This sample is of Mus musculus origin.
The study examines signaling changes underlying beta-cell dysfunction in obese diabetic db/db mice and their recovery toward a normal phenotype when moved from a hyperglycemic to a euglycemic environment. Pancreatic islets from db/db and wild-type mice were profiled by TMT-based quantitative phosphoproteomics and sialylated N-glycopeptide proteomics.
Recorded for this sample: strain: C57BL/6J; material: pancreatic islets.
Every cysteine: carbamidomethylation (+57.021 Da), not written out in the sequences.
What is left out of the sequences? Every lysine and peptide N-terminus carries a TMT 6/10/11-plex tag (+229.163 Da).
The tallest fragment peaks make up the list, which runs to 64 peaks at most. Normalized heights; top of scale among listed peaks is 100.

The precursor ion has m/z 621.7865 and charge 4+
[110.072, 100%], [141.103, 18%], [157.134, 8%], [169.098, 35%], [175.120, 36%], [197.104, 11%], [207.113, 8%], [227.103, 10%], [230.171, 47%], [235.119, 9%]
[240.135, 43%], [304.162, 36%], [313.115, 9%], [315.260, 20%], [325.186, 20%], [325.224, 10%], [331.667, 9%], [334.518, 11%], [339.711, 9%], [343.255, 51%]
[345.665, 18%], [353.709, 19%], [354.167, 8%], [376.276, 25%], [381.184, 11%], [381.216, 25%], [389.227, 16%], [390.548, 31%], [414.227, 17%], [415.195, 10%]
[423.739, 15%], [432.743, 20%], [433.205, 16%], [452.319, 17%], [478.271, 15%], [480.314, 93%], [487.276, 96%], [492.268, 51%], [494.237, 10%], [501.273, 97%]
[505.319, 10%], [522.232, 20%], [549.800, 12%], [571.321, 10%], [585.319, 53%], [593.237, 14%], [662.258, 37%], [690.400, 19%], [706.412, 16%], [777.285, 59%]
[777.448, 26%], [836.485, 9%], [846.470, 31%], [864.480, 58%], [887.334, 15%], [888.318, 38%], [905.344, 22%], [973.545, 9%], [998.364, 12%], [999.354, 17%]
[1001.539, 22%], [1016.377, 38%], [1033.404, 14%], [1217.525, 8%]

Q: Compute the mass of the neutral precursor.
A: 2483.117 Da, calculated as (m/z − 1.00728) × 4.

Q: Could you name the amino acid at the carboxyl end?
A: Arginine, written R.

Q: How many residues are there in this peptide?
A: 19 amino acid residues.

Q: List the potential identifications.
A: IHPEASHPAAIQQDS[Phospho]CEER
Conf.: 99%

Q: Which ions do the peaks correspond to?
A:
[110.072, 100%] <imm(H)>, [141.103, 18%] <internal PA-CO>, [157.134, 8%] <?>, [169.098, 35%] <internal PA>, [175.120, 36%] <y1>, [197.104, 11%] <?>, [207.113, 8%] <?>, [227.103, 10%] <internal PE>, [230.171, 47%] <tag ion>, [235.119, 9%] <internal HP>
[240.135, 43%] <internal PAA>, [304.162, 36%] <y2>, [313.115, 9%] <?>, [315.260, 20%] <a1>, [325.186, 20%] <?>, [325.224, 10%] <?>, [331.667, 9%] <?>, [334.518, 11%] <b7 3+>, [339.711, 9%] <?>, [343.255, 51%] <b1>
[345.665, 18%] <?>, [353.709, 19%] <b4 2+>, [354.167, 8%] <?>, [376.276, 25%] <?>, [381.184, 11%] <?>, [381.216, 25%] <?>, [389.227, 16%] <b5 2+>, [390.548, 31%] <b9 3+>, [414.227, 17%] <b10 3+>, [415.195, 10%] <y3-H2O>
[423.739, 15%] <b6-H2O 2+>, [432.743, 20%] <b6 2+>, [433.205, 16%] <y3>, [452.319, 17%] <a2>, [478.271, 15%] <?>, [480.314, 93%] <b2>, [487.276, 96%] <?>, [492.268, 51%] <b7-H2O 2+>, [494.237, 10%] <?>, [501.273, 97%] <b7 2+>
[505.319, 10%] <?>, [522.232, 20%] <internal PEASH>, [549.800, 12%] <b8 2+>, [571.321, 10%] <?>, [585.319, 53%] <b9 2+>, [593.237, 14%] <y4>, [662.258, 37%] <y5-H3PO4>, [690.400, 19%] <?>, [706.412, 16%] <b4>, [777.285, 59%] <y6-H3PO4>
[777.448, 26%] <b5>, [836.485, 9%] <a6>, [846.470, 31%] <b6-H2O>, [864.480, 58%] <b6>, [887.334, 15%] <?>, [888.318, 38%] <?>, [905.344, 22%] <y7-H3PO4>, [973.545, 9%] <a7>, [998.364, 12%] <?>, [999.354, 17%] <?>
[1001.539, 22%] <b7>, [1016.377, 38%] <?>, [1033.404, 14%] <y8-H3PO4>, [1217.525, 8%] <y10-H3PO4>

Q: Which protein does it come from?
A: Protein Niban 1 (Niban1, Q3UW53), residues 741 to 759.

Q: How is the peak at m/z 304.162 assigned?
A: The peak at m/z 304.162 is assigned to y2, which represents the last 2 residues (ER), charge 1+.

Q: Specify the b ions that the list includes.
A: b1, b2, b4, b5, b6, b7, b8, b9 and b10.